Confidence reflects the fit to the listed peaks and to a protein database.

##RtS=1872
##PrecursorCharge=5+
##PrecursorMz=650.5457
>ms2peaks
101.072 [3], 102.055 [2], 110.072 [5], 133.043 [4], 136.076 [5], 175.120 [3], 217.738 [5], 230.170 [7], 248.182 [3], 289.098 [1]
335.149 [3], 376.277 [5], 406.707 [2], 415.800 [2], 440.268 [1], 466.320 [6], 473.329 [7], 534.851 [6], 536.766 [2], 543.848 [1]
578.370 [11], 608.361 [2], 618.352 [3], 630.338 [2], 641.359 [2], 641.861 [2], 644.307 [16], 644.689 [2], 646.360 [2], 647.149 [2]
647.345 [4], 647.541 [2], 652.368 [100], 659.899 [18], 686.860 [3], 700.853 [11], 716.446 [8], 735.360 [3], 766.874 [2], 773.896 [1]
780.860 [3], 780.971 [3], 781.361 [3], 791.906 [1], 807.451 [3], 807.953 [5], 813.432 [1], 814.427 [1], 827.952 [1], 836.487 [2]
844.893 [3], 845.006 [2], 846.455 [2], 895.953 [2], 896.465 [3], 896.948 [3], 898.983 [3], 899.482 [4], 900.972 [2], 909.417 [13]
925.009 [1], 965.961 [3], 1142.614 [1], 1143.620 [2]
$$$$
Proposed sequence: (+229.16)-HRC(+57.02)EPYTNLC(+57.02)QEIYSHTK(+229.16)PK(+229.16)
Chance of being right: 99%
Elemental formula: C134[13C]12H229N36[15N]3O40S2 | Calculated mass: 3247.6839 Da | Share of listed intensity explained: 49% | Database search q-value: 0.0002 | Protein: MICOS complex subunit (Apoo, M0R7V3) | Residues: 69-88 | Species: Rattus norvegicus | Neutral mass: 3247.692 Da | Order taken from the database: H1-E4, P5-Y6, T7-N8
Annotation: y(7) 2+ 659.899, b(8) 2+ 644.307, b(12) 2+ 909.417, y(6) 2+ 578.370, b(9) 2+ 700.853, y(8) 2+ 716.446, y(2) 473.329, tag ion 230.170, y(5) 2+ 534.851, y(4) 2+ 466.320, immonium Y 136.076, immonium H 110.072, y(1) 376.277, prec-NH3 5+ M+1 647.345, immonium C(cam) 133.043, b(11) 2+ 844.893, y(9) 2+ 780.971, b(13) 2+ 965.961, b(10) 2+ M+1 781.361, immonium Q 101.072, b(10) 2+ 780.860, immonium E 102.055, prec-NH3 5+ 647.149, b(6) 2+ 536.766, y(10) 2+ 845.006, y(3) 2+ 415.800, prec-NH3 5+ M+2 647.541, y(10)-NH3 2+ 836.487, b(4) 2+ 406.707, y(7) 3+ 440.268, int(C(+57.02)Q) 289.098, y(11) 2+ 925.009

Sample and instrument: Species of origin: Rattus norvegicus. Conditions of this sample: material: adenohypophysis; multiplexed conditions: negative control and GnRH (gonadorelin) treated. The peptides result from digestion with trypsin. For these measurements the instrument was Q Exactive HF and fragmentation was done by HCD.